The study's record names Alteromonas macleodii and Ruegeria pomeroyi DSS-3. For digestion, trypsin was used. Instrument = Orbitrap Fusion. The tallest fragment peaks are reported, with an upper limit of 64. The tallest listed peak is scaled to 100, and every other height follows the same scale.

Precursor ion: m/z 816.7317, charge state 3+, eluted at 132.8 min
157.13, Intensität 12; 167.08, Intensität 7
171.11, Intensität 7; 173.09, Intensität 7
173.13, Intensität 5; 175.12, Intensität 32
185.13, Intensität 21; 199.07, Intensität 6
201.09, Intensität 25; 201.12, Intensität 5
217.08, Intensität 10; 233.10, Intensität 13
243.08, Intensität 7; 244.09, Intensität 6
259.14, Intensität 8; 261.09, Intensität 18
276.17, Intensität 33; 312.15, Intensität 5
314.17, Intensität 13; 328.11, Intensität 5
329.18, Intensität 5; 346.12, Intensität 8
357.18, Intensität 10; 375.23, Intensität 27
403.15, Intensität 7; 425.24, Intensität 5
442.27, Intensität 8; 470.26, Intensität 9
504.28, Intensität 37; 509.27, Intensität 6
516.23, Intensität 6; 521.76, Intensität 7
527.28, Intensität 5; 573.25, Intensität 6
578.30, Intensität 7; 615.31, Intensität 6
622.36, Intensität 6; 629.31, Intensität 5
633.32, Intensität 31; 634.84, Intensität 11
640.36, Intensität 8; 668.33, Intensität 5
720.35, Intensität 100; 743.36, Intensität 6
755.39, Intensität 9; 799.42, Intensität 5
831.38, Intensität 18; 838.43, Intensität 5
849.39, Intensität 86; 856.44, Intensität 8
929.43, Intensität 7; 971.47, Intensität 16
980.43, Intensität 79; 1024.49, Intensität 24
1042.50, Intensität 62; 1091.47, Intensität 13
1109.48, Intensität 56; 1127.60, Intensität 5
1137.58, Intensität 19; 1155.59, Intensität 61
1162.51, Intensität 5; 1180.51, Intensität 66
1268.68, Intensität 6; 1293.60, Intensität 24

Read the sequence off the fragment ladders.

Converting the precursor at m/z 816.7317 (3+) to neutral mass gives 2447.173 Da.

y series from the C-terminal end, starting value H2O + H+ (19.018):
y1 175.12: +156.10 = R
y2 276.17: +101.05 = T
y3 375.23: +99.06 = V
y4 504.28: +129.05 = E
y5 633.32: +129.04 = E
y6 720.35: +87.03 = S
y7 849.39: +129.04 = E
y8 980.43: +131.04 = M
y9 1109.48: +129.05 = E
y10 1180.51: +71.03 = A
y11 1293.60: +113.09 = L/I
End of the y ladder to MH+: 1154.58 = unidentified residues

Stepping through the b ions from the N-terminus, beginning from a proton (1.007):
b2 171.11: +170.10 = possibly A + V, or G + L/I (order not shown)
b(n) 357.18: +186.07 = possibly W, or A + D, or E + G (order not shown)
b(n) 470.26: +113.08 = L/I
b(n) 527.28: +57.02 = G
b(n) 640.36: +113.08 = L/I
b(n) 755.39: +115.03 = D
b(n) 856.44: +101.05 = T
b(n) 971.47: +115.03 = D
b(n) 1042.50: +71.03 = A
b(n) 1155.59: +113.09 = L/I
b(n) 1268.68: +113.09 = L/I

Partial sequence: <gap 170.10><gap 186.07>LGLDTDALLAEMESEEVTR. L stands for leucine or isoleucine, which have the same mass.

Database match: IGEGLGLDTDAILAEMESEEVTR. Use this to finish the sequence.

170.10 Da is IG, whose residues add up to 170.106.
186.07 Da is EG, whose residues add up to 186.064.
Total: 2447.174 Da calculated, 2447.173 Da from the precursor.

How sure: 99%
Fragment matches:
m/z 175.12: y1
m/z 276.17: y2
m/z 375.23: y3
m/z 504.28: y4
m/z 633.32: y5
m/z 720.35: y6
m/z 849.39: y7
m/z 980.43: y8
m/z 1109.48: y9
m/z 1180.51: y10
m/z 1293.60: y11
m/z 171.11: b2
m/z 357.18: b4
m/z 470.26: b5
m/z 527.28: b6
m/z 640.36: b7
m/z 755.39: b8
m/z 856.44: b9
m/z 971.47: b10
m/z 1042.50: b11
m/z 1155.59: b12
m/z 1268.68: b13
m/z 259.14: y2-NH3
m/z 615.31: y5-H2O
m/z 831.38: y7-H2O
m/z 1091.47: y9-H2O
m/z 1162.51: y10-H2O
m/z 509.27: b6-H2O
m/z 622.36: b7-H2O
m/z 838.43: b9-H2O
m/z 1024.49: b11-H2O
m/z 1137.58: b12-H2O
m/z 329.18: a4
m/z 442.27: a5
m/z 1127.60: a12
m/z 157.13: int AI-CO
m/z 173.09: int AE-CO
m/z 173.13: int VT-CO
m/z 185.13: int AI
m/z 199.07: int DT-H2O
m/z 201.09: int AE
m/z 201.12: int VT
m/z 217.08: int DT
m/z 233.10: int EM-CO
m/z 243.08: int EM-H2O
m/z 244.09: int GEG
m/z 261.09: int EM
m/z 314.17: int LAE
m/z 328.11: int ESE-H2O
m/z 346.12: int ESE
m/z 403.15: int DTDA